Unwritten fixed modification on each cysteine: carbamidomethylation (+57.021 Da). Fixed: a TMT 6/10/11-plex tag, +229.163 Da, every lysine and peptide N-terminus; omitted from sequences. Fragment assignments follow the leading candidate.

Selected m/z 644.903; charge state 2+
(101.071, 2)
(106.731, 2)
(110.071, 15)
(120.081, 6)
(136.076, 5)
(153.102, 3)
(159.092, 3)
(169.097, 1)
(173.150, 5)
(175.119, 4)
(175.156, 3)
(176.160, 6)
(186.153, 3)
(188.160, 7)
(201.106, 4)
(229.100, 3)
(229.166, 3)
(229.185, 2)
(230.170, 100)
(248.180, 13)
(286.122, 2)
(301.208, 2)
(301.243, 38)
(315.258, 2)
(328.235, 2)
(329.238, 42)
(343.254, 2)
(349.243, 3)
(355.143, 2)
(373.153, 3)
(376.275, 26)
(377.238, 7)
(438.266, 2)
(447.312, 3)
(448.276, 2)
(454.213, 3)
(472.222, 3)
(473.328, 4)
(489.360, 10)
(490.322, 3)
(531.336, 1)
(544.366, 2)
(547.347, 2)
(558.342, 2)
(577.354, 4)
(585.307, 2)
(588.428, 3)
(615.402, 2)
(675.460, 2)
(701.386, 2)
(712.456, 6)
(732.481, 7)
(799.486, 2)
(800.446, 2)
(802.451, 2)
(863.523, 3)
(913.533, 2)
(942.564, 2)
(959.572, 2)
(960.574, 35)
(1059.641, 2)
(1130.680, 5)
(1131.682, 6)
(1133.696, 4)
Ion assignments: cleaved tag 230.170 | internal-PMG 286.122 | a1 301.243 | b1 329.238 | internal-PMGS 373.153 | y1 376.275 | internal-PMGSV 472.222 | y2 489.360 | internal-PMGSVI 585.307 | y3 588.428 | y4 675.460 | b5 701.386 | y5 732.481 | b6 800.446 | y6 863.523 | b7 913.533 | y7-H2O 942.564 | y7 960.574
Top hit: VPMGSVIK
How sure: high
PTMs: only the fixed ones
Elemental formula: C53[13C]8H107N11[15N]2O14S
Explained intensity: 63%
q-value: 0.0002
Taxon: Oreochromis niloticus
Residues the ladder does not order: none

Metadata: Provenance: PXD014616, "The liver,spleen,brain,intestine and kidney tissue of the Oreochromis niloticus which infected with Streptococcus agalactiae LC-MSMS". Taxonomy: Oreochromis niloticus niloticus. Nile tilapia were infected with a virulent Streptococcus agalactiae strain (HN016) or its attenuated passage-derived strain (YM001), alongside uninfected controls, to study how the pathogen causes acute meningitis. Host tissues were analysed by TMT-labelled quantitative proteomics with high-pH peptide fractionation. Experimental condition: fraction: 10. Protein digestion was performed with trypsin. Spectra from Q Exactive, fragmentation method HCD.